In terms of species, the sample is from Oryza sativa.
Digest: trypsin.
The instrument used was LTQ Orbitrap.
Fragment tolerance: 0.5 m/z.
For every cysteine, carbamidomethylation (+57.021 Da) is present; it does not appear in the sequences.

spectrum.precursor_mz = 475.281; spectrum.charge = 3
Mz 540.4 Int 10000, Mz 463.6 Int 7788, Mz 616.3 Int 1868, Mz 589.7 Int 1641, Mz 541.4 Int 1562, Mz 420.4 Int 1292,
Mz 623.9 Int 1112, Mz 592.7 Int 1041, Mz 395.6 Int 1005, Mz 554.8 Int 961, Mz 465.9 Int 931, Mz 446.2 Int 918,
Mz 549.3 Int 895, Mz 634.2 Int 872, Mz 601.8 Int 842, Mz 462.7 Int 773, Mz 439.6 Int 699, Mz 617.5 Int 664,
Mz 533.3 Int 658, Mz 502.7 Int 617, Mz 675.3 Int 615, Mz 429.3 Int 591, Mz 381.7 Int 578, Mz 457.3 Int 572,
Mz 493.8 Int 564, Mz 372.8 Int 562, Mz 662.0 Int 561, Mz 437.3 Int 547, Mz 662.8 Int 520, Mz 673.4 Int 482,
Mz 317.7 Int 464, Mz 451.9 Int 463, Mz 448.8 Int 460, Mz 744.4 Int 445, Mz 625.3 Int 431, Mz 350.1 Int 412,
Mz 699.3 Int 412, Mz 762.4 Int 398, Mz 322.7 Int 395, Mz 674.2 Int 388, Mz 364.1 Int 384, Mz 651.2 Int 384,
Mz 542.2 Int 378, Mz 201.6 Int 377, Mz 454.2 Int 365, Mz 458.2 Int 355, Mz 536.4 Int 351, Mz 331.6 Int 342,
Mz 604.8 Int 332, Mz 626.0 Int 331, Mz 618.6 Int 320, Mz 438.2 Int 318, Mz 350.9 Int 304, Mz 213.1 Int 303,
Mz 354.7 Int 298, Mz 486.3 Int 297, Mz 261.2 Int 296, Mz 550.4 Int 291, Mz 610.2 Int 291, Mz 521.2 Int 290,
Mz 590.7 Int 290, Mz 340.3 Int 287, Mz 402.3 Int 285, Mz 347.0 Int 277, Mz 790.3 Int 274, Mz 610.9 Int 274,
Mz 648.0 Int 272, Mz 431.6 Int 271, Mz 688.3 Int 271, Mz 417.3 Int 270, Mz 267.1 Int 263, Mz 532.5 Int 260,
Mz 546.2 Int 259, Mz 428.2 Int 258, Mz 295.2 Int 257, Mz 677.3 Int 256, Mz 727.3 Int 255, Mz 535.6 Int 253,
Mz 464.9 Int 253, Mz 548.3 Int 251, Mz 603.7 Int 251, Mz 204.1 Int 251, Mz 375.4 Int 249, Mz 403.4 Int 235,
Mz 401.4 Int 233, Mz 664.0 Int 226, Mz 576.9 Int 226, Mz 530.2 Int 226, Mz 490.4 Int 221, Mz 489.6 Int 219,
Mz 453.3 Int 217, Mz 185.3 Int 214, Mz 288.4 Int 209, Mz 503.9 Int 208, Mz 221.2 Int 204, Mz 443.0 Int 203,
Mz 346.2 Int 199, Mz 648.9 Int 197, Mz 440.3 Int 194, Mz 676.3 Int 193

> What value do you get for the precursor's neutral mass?
It comes to 1422.821 Da, via (m/z − 1.00728) × 3.

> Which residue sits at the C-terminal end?
Lysine, written K.

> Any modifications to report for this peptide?
Negative.

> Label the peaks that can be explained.
- 204.1: y2
- 395.6: b7(2+)
- 420.4: y4
- 446.2: b8(2+)
- 533.3: y5
- 549.3: b5
- 550.4: b5+i
- 601.8: b11-H2O(2+)
- 616.3: y6-H2O
- 617.5: y6-H2O+i
- 634.2: y6
- 762.4: y7

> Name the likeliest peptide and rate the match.
IHNAILQTISEGK
P(correct): 99%
Other candidates: none